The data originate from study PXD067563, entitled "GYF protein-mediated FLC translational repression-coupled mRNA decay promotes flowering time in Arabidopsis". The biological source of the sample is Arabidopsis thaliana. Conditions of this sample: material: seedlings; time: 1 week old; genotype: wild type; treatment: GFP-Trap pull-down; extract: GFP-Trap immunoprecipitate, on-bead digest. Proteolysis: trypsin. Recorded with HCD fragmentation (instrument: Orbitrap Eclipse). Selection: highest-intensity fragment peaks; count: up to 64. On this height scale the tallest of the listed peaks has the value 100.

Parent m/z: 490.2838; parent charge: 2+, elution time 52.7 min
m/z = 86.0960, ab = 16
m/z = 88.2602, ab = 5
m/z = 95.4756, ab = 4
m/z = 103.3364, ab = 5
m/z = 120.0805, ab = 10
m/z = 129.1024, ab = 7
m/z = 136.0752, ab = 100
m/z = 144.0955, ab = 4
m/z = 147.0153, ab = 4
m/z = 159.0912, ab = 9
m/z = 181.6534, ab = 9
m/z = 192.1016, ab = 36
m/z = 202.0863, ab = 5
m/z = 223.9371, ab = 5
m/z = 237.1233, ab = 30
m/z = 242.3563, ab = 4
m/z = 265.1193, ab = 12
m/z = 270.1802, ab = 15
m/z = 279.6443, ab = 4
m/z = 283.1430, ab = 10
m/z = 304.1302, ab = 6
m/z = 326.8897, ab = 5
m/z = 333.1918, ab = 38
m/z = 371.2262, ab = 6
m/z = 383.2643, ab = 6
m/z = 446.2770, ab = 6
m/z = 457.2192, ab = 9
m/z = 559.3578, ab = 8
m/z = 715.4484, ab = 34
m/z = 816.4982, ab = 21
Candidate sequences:
1) YTGVLIWK	very strong, 99%
Elemental formula: C49H74N10O11 | Matched intensity: 72% | Cleavages seen: 5 of 7 | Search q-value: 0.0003 | Neutral mass: 978.553 Da
Interpreted peaks:
m/z = 86.0960, ab = 16, annotation = immonium L/I
m/z = 88.2602, ab = 5, annotation = n/a
m/z = 95.4756, ab = 4, annotation = n/a
m/z = 103.3364, ab = 5, annotation = n/a
m/z = 120.0805, ab = 10, annotation = n/a
m/z = 129.1024, ab = 7, annotation = y1-H2O
m/z = 136.0752, ab = 100, annotation = immonium Y
m/z = 144.0955, ab = 4, annotation = n/a
m/z = 147.0153, ab = 4, annotation = n/a
m/z = 159.0912, ab = 9, annotation = immonium W
m/z = 181.6534, ab = 9, annotation = n/a
m/z = 192.1016, ab = 36, annotation = n/a
m/z = 202.0863, ab = 5, annotation = n/a
m/z = 223.9371, ab = 5, annotation = n/a
m/z = 237.1233, ab = 30, annotation = a2
m/z = 242.3563, ab = 4, annotation = n/a
m/z = 265.1193, ab = 12, annotation = b2
m/z = 270.1802, ab = 15, annotation = int. GVL
m/z = 279.6443, ab = 4, annotation = n/a
m/z = 283.1430, ab = 10, annotation = n/a
m/z = 304.1302, ab = 6, annotation = b3-H2O
m/z = 326.8897, ab = 5, annotation = n/a
m/z = 333.1918, ab = 38, annotation = y2
m/z = 371.2262, ab = 6, annotation = int. TGVL
m/z = 383.2643, ab = 6, annotation = int. GVLI
m/z = 446.2770, ab = 6, annotation = y3
m/z = 457.2192, ab = 9, annotation = n/a
m/z = 559.3578, ab = 8, annotation = y4
m/z = 715.4484, ab = 34, annotation = y6
m/z = 816.4982, ab = 21, annotation = y7